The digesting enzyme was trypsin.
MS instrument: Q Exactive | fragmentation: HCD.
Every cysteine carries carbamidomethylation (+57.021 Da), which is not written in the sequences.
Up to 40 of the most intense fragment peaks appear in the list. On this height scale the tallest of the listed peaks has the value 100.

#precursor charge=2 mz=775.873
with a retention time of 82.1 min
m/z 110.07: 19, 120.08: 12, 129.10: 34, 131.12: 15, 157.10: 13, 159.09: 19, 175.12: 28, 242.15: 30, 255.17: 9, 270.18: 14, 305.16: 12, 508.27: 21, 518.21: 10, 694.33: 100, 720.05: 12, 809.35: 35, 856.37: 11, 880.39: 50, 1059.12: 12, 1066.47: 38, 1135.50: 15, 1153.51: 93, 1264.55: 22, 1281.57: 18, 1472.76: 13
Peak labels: 175.12 = y1 +R, 508.27 = y3 +WF, 694.33 = y5 +GE, 809.35 = y6 +D, 880.39 = y7 +A, 1066.47 = y8 +W, 1153.51 = y9 +S, 1281.57 = y10 +Q, 157.10 = b2 +GV, 270.18 = b3 +L, 305.16 = y2-NH3, 1135.50 = y9-H2O, 1264.55 = y10-NH3, 129.10 = a2, 242.15 = internal LQ, 120.08 = imm(F), 159.09 = imm(W)
Matches:
1) GVLQSWADGEWFR - 99%
Modifications: none; Calculated mass: 1549.7314 Da; Matched intensity: 85%; Cleavages seen: 9 of 12; Measured neutral mass: 1549.731 Da